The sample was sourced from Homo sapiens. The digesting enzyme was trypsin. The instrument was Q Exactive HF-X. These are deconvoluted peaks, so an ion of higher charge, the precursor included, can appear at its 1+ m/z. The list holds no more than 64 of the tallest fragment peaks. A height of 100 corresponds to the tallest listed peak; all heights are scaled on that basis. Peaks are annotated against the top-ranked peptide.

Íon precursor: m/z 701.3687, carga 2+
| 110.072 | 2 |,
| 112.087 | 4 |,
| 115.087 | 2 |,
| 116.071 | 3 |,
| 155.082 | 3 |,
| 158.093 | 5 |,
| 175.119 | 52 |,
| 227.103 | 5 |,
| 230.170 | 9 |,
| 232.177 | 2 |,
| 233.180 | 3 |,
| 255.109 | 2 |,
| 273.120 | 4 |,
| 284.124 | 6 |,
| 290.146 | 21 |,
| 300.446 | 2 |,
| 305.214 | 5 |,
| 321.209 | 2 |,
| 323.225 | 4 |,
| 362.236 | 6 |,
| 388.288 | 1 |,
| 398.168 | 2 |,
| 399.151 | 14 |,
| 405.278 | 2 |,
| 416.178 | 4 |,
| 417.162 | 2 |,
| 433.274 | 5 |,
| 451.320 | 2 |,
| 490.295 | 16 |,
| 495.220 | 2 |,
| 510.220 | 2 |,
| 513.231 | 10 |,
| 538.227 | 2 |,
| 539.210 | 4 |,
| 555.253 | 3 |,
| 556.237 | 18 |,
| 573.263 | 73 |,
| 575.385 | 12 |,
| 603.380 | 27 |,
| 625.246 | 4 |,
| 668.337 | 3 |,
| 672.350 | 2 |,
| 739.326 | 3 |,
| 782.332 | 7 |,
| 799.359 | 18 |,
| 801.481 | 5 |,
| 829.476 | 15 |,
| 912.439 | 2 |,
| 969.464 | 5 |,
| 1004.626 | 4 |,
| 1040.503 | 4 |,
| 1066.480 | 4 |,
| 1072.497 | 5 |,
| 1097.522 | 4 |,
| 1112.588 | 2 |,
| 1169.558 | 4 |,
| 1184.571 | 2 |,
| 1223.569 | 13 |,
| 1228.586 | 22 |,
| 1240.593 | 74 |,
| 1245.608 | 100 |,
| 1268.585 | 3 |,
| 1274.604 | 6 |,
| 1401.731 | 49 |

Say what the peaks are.
  175.119 y1+ +R
  290.146 y2+ +D
  573.263 y5+ +PGE
  799.359 y7+ +PE
  912.439 y8+ +L
  969.464 y9+ +G
  1040.503 y10+ +A
  362.236 b1+ +[+304.2071]-G
  433.274 b2+ +A
  490.295 b3+ +G
  603.380 b4+ +L
  829.476 b6+ +PE
  1112.588 b9+ +PGE
  158.093 y1-NH3+
  273.120 y2-NH3+
  555.253 y5-H2O+
  556.237 y5-NH3+
  782.332 y7-NH3+
  405.278 a2+
  575.385 a4+
  801.481 a6+
  1401.731 parent+
  155.082 internal PG
  227.103 internal PE
  284.124 internal EPG
  399.151 internal PGED
  510.220 internal PEPGE
  625.246 internal PEPGED
  112.087 R-NH3 immonium
  305.214 tag ion

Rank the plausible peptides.
1. [+304.2071]-GAGLPEPGEDR	99%

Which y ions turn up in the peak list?
y1, y2, y5, y7, y8, y9 and y10.

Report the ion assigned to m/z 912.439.
Identity of m/z 912.439: y8+ - the last 8 residues (LPEPGEDR), charge 1+.

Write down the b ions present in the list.
b1, b2, b3, b4, b6 and b9.